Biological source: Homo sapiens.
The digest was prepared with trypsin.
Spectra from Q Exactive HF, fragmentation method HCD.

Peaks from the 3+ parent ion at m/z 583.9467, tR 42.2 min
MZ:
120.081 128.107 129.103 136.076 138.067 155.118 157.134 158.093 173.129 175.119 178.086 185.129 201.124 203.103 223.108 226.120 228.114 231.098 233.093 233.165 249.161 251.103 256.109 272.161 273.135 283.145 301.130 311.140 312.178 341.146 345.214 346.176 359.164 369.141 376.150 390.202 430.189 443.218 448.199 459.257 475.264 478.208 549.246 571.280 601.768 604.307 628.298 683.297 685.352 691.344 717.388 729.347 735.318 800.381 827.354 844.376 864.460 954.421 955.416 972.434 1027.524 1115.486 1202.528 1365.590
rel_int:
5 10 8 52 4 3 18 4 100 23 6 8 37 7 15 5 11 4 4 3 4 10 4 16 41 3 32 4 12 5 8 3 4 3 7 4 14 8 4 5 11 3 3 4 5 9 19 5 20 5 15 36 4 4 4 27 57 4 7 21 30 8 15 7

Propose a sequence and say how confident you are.
TVAIYSE[+14.0157]QDTGQMHR 0.90

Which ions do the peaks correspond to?
173.129 a2 | 136.076 immonium Y | 201.124 b2 | 729.347 y6 | 844.376 y7 | 175.119 y1 | 972.434 y8 | 628.298 y5 | 157.134 AI-CO internal | 272.161 b3 | 223.108 YS-CO internal | 1202.528 y10 | 312.178 y2 | 251.103 YS internal | 1115.486 y9 | 185.129 AI internal | 443.218 y3 | 955.416 y8-NH3 | 1365.590 y11 | 203.103 SE[+14.0157]-CO internal | 601.768 y10++ | 683.297 y11++ | 231.098 SE[+14.0157] internal | 233.093 YS-H2O internal | 954.421 y8-H2O | 158.093 y1-NH3 | 827.354 y7-NH3 | 571.280 y4 | 478.208 y8-NH3++ | 549.246 y9-H2O++

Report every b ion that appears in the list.
b2 and b3.

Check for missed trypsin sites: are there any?
Missed cleavages: none.

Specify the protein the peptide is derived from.
Pyruvate carboxylase, mitochondrial (PC, P11498), residues 63 to 77.